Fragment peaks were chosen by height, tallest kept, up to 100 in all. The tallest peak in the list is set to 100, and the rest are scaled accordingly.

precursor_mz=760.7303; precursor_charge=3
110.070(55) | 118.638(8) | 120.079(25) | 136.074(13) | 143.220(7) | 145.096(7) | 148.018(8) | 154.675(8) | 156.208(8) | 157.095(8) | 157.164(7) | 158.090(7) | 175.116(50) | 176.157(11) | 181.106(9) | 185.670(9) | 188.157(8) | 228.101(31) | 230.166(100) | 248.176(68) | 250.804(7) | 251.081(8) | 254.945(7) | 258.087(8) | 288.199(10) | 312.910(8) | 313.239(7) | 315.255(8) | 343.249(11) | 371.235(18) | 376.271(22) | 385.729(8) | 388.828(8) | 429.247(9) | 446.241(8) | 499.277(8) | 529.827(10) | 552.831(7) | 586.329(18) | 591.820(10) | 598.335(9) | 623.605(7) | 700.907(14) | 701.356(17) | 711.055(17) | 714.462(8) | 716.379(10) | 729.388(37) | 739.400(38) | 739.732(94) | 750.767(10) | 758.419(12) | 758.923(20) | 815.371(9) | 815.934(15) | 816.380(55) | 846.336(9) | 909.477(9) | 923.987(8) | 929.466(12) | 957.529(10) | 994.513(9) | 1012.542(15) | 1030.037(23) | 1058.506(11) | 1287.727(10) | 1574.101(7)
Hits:
1. (tmt)-LQDDDIETTK(tmt)VEM(ox)LR, probability 99%
Chemical formula: C91[13C]8H168N22[15N]2O34S | Error: -17.3 ppm | Backbone bonds with an ion: 8 of 14 | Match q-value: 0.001 | Order taken from the database: Q2-D3, T8-M13
Fragment assignments:
158.09: y1-NH3
175.12: y1
230.17: intact tag
288.20: y2
315.26: a1
343.25: b1
371.24: y3-CH4SO
586.33: b3
701.36: b4
739.40: parent-CH4SO+++
739.73: parent-CH4SO+++ 13C
816.38: b5
929.47: b6
1058.51: b7
1287.73: y9-CH4SO

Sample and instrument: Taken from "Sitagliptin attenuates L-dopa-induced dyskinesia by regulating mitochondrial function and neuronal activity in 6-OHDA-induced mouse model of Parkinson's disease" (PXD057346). Derived from Mus musculus. Protein cleavage by trypsin. Instrument and fragmentation method: Orbitrap Exploris 240, HCD.